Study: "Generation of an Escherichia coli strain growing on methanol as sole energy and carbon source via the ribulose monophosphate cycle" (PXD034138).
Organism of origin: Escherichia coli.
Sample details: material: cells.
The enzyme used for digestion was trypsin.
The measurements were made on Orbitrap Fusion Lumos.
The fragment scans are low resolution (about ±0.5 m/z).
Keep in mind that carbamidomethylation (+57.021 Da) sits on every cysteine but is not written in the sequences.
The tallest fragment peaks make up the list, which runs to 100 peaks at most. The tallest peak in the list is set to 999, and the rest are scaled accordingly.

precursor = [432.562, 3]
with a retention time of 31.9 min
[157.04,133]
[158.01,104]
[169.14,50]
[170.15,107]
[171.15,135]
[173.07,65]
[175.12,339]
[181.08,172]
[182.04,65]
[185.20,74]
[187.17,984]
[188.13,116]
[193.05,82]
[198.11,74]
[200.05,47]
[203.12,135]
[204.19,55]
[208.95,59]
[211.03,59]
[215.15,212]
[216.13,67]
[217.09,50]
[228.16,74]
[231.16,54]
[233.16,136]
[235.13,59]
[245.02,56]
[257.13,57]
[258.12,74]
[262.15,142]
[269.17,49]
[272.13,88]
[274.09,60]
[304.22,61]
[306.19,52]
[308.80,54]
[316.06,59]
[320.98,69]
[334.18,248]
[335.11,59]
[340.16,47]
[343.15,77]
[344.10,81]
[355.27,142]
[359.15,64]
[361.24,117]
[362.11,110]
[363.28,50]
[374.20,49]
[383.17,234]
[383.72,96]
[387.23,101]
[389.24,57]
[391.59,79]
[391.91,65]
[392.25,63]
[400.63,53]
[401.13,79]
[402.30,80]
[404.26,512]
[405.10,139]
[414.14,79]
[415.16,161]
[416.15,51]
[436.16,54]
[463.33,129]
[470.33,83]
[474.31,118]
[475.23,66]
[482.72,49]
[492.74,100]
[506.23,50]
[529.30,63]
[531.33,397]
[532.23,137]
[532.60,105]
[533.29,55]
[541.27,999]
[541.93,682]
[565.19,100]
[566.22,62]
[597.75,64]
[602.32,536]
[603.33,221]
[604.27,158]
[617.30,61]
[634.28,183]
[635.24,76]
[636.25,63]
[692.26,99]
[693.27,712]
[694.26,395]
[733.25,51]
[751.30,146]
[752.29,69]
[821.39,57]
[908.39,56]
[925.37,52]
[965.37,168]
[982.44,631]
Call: TLVGSEYNTRR
Assignment confidence: 99%
PTMs: none
Theoretical neutral mass: 1294.6630 Da
Bond coverage: 6 of 10
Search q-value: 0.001
Taxon: Escherichia coli
Measured neutral mass: 1294.664 Da
Order not fixed by the main ion series: T1-L2, S5-E6, Y7-T9
Marked peaks: 175.12: y1; 187.17: a2; 215.15: b2; 355.27: y5++; 415.16: y3-NH3; 416.15: y3-NH3 isotope; 463.33: y7++; 474.31: b9-H2O++; 541.27: y9++; 925.37: y7; 965.37: b9; 982.44: y8